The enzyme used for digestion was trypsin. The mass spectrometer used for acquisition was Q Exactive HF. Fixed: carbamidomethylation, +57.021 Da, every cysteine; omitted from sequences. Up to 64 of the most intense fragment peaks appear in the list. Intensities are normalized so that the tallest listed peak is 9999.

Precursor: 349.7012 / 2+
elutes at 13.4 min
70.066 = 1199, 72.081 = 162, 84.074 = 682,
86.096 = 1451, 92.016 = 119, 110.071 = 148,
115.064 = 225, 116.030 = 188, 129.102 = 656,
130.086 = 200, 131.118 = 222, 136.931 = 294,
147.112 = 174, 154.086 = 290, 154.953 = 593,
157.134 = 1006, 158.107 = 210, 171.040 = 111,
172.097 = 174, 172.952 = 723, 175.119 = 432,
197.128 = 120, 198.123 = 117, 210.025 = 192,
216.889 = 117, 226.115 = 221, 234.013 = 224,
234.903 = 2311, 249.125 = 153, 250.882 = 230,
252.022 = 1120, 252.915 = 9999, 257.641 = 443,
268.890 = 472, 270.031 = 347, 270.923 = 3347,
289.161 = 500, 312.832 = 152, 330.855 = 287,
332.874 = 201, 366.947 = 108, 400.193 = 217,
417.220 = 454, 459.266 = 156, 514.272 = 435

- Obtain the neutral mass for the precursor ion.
  697.388 Da, i.e. (m/z − 1.00728) × 2.

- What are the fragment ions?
  86.096 Imm-L/I | 70.066 Imm-P | 157.134 a2 | 289.161 y3 | 417.220 y4 | 257.641 y5++ | 514.272 y5 | 175.119 y1 | 400.193 y4-NH3 | 249.125 y5-NH3++

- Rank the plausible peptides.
  AIPQGGR
Probability correct: 0.95